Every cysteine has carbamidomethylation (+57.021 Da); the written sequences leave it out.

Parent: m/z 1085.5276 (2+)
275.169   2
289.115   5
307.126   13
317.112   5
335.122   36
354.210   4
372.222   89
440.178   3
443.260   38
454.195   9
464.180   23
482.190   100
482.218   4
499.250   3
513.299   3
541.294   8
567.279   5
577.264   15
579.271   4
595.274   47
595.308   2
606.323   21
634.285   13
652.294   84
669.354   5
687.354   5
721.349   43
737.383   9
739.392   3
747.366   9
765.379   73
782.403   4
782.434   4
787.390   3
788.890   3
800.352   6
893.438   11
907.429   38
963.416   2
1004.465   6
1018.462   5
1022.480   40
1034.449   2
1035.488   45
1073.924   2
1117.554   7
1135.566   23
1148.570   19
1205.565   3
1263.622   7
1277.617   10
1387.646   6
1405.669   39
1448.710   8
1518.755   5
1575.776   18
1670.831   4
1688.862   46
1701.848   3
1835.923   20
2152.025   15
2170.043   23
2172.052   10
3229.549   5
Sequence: DPPGDLGSPAERWATSDRSR [90%]
PTMs: none
Monoisotopic mass: 2169.0199 Da
Precursor error: +9.6 ppm
Bond coverage: 5 of 19
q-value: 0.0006
Measured neutral mass: 2169.041 Da
Stretches of unproven order: D1-D5, S8-A10, E11-A14, T15-R20
Explained peaks:
b5	482.19
b7	652.29
b6	595.27
y15	1688.86
y6	721.35
b10	907.43
b5-H2O	464.18
parent	2170.04
y14	1575.78
b6-H2O	577.26
b7-H2O	634.29
y16-H2O++	893.44
a5	454.20
y10	1263.62
y9-NH3	1117.55
a6	567.28
y13	1518.76
b11-H2O	1018.46
y15-H2O	1670.83

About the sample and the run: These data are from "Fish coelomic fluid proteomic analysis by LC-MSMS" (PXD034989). Digested with trypsin. Instrument for these spectra: timsTOF Pro.